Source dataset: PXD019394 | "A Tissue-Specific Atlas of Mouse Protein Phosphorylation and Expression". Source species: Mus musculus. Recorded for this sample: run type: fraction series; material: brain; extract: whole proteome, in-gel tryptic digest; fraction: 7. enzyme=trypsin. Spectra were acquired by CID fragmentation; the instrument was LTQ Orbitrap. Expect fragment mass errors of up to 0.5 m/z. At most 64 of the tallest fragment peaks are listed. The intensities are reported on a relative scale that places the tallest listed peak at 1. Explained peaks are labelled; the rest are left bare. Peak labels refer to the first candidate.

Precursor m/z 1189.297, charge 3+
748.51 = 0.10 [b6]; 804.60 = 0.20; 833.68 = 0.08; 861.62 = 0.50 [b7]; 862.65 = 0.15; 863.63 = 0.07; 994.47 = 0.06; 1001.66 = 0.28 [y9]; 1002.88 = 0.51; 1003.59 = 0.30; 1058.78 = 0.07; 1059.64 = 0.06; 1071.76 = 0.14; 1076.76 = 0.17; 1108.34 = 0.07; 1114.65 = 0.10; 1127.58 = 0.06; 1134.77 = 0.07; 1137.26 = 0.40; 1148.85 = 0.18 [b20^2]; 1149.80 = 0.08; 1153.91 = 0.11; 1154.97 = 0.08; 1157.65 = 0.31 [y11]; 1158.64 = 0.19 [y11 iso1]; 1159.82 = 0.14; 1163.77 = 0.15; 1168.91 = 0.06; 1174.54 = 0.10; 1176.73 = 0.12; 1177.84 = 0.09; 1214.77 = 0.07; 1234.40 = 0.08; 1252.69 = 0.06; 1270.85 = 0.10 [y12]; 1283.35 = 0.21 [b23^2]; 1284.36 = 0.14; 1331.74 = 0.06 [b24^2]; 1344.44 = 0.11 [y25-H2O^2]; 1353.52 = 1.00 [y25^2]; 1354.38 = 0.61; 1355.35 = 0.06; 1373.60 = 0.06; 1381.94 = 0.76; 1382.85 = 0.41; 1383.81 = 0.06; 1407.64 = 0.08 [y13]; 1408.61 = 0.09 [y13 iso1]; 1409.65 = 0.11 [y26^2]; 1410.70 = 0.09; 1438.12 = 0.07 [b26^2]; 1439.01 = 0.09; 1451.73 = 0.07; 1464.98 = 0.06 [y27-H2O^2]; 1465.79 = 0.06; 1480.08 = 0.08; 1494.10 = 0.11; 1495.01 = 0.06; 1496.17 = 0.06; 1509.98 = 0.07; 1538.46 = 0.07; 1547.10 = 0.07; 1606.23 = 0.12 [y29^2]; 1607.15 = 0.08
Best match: LIQH(cam)AQIPPEDSEIITNMAHLGVPIVTDSTLR - very weak; or LIQHAQIPPED(cam)SEIITNMAHLGVPIVTDSTLR - very weak; or LIQHAQIPPEDSE(cam)IITNMAHLGVPIVTDSTLR - very weak; or LIQHAQIPPEDSEIITNMAH(cam)LGVPIVTDSTLR - very weak